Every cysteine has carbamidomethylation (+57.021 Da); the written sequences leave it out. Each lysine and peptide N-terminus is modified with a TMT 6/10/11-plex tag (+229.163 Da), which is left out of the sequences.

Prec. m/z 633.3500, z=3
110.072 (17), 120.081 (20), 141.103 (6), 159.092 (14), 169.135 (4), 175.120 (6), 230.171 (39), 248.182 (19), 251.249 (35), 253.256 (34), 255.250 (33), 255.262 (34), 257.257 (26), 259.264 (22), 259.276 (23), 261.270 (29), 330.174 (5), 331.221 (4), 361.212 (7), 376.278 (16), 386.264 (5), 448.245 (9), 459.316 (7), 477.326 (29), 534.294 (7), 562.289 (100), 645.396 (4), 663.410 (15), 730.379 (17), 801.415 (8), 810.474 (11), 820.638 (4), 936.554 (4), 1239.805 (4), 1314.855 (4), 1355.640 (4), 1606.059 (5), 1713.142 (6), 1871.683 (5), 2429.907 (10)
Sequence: MSNPAATSVFWTK
Estimated probability: 0.99
Mods: only the fixed ones
Calculated mass: 1897.0173 Da
Share of listed intensity explained: 46%
Backbone bonds with an ion: 9 of 12
Species: Mytilus galloprovincialis
Residues the ladder does not order: P4-A5, T7-V9
Peak labels: imm(F) at 120.081, imm(W) at 159.092, intact tag at 230.171, b1 at 361.212, y1 at 376.278, b2 at 448.245, y2-H2O at 459.316, y2 at 477.326, a3 at 534.294, b3 at 562.289, y3-H2O at 645.396, y3 at 663.410, b5 at 730.379, b6 at 801.415, y4 at 810.474

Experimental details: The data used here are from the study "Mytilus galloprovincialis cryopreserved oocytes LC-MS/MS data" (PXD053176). organism=Mytilus galloprovincialis. Experimental condition: material: oocytes; multiplexed conditions: seawater control, DMSO 1.5 M, ethylene glycol 1.5 M, each cryoprotectant with flash freezing or monitored slow freezing; fraction: 8. Protein digestion was performed with trypsin. Instrument: LTQ Orbitrap Elite.